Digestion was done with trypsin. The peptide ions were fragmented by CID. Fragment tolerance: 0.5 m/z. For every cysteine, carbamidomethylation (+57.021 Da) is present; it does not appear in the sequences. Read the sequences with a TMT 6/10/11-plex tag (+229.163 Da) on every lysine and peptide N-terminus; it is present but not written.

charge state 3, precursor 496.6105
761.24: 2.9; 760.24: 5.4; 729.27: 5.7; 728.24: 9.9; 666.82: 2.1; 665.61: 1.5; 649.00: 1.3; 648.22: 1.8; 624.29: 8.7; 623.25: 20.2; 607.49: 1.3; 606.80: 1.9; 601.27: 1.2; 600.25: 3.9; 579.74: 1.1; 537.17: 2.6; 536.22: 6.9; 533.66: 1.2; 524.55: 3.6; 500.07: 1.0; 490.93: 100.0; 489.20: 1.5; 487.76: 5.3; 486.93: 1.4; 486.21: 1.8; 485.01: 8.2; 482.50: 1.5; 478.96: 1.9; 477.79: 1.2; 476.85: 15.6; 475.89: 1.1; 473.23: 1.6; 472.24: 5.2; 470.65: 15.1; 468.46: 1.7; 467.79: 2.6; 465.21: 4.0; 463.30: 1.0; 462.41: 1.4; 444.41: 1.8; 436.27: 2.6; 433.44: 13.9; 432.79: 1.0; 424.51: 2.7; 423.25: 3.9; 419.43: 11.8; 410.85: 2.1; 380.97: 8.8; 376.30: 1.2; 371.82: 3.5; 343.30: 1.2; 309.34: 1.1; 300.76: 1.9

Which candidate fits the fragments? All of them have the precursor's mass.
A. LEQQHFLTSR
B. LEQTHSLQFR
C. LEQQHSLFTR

Candidate C.

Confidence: 99%
Assigned peaks: [(380.97, "y6²⁺"), (423.25, "y3"), (433.44, "b5²⁺"), (472.24, "b2"), (473.23, "b2 iso1"), (476.85, "b6²⁺"), (490.93, "precursor-H2O³⁺"), (536.22, "y4"), (537.17, "y4 iso1"), (600.25, "b3"), (601.27, "b3 iso1"), (623.25, "y5"), (624.29, "y5 iso1"), (728.24, "b4"), (729.27, "b4 iso1"), (760.24, "y6"), (761.24, "y6 iso1")]